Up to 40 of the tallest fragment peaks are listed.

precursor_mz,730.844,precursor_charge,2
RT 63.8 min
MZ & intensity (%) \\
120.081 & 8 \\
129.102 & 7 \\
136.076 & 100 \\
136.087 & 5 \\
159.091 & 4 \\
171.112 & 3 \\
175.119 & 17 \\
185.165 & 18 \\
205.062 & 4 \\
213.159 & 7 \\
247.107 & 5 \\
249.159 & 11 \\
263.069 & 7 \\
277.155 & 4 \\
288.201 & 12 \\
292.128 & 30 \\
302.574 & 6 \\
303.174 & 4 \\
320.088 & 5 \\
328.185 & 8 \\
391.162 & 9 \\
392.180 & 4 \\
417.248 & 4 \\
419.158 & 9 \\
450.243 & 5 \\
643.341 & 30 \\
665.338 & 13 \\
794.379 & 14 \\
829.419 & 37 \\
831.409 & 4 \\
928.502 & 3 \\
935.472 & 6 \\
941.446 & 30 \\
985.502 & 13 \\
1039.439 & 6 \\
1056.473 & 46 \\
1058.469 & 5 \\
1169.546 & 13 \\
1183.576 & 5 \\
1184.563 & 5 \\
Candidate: GAYLDFENTFQR, 0.99
Chemical formula: C66H93N17O21; Monoisotopic mass: 1459.6732 Da; Explained intensity: 60%; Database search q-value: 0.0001; Taxon: Aspergillus brasiliensis; Measured neutral mass: 1459.673 Da; Order taken from the database: G1-Y3, N8-T9
Peak annotations:
  120.081 immonium F
  136.076 immonium Y
  175.119 y1
  249.159 int. YL-CO
  277.155 int. YL
  292.128 b3
  303.174 y2
  391.162 int. FEN
  392.180 int. YLD
  450.243 y3
  665.338 y5
  794.379 y6
  941.446 y7
  1039.439 y8-NH3
  1056.473 y8
  1169.546 y9

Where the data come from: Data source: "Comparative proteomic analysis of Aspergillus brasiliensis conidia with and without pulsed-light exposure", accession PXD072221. Sample source (organism): Aspergillus brasiliensis CBS 101740. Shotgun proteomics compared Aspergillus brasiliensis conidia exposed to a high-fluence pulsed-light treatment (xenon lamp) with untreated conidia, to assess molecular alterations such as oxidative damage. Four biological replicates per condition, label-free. Proteolysis was carried out with trypsin. Spectra were acquired on Q Exactive HF.